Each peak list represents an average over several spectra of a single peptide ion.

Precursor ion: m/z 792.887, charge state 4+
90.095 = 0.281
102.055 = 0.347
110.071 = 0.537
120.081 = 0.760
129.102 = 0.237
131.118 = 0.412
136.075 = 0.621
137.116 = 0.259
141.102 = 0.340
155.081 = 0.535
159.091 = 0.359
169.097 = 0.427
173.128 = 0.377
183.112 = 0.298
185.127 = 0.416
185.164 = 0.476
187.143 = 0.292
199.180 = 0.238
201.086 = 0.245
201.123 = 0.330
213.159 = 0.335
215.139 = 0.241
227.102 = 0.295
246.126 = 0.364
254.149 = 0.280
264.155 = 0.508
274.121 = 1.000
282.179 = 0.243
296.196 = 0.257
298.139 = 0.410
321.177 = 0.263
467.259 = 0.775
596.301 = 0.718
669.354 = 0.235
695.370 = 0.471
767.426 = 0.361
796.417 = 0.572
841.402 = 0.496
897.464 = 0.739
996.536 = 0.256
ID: [+57.0215]-ICLFTVSDDGH[+57.0215]LVAQDPAEVTTVEGAGPR[+57.0215]
Confidence in the match: outside chance
Lower-ranked matches: [+57.0215]-ICLFTVSDDGHLVAQDPAEVTTVE[+57.0215]GAGPR[+57.0215] - outside chance; [+57.0215]-ICLFTVSDDGHLVAQDPAE[+57.0215]VTTVEGAGPR[+57.0215] - outside chance; [+57.0215]-ICLFTVSDD[+57.0215]GHLVAQDPAEVTTVEGAGPR[+57.0215] - outside chance
Localization is not certain.
What each peak is, assuming the first:
90.095 = 0.281 n/a
102.055 = 0.347 E immonium
110.071 = 0.537 H immonium
120.081 = 0.760 F immonium
129.102 = 0.237 n/a
131.118 = 0.412 n/a
136.075 = 0.621 n/a
137.116 = 0.259 n/a
141.102 = 0.340 n/a
155.081 = 0.535 n/a
159.091 = 0.359 n/a
169.097 = 0.427 n/a
173.128 = 0.377 n/a
183.112 = 0.298 n/a
185.127 = 0.416 n/a
185.164 = 0.476 n/a
187.143 = 0.292 n/a
199.180 = 0.238 n/a
201.086 = 0.245 n/a
201.123 = 0.330 n/a
213.159 = 0.335 n/a
215.139 = 0.241 n/a
227.102 = 0.295 n/a
246.126 = 0.364 a2
254.149 = 0.280 n/a
264.155 = 0.508 n/a
274.121 = 1.000 b2
282.179 = 0.243 n/a
296.196 = 0.257 n/a
298.139 = 0.410 n/a
321.177 = 0.263 n/a
467.259 = 0.775 n/a
596.301 = 0.718 n/a
669.354 = 0.235 n/a
695.370 = 0.471 n/a
767.426 = 0.361 n/a
796.417 = 0.572 n/a
841.402 = 0.496 n/a
897.464 = 0.739 n/a
996.536 = 0.256 n/a

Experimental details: The sample under study is from Escherichia coli. Fragmentation: HCD.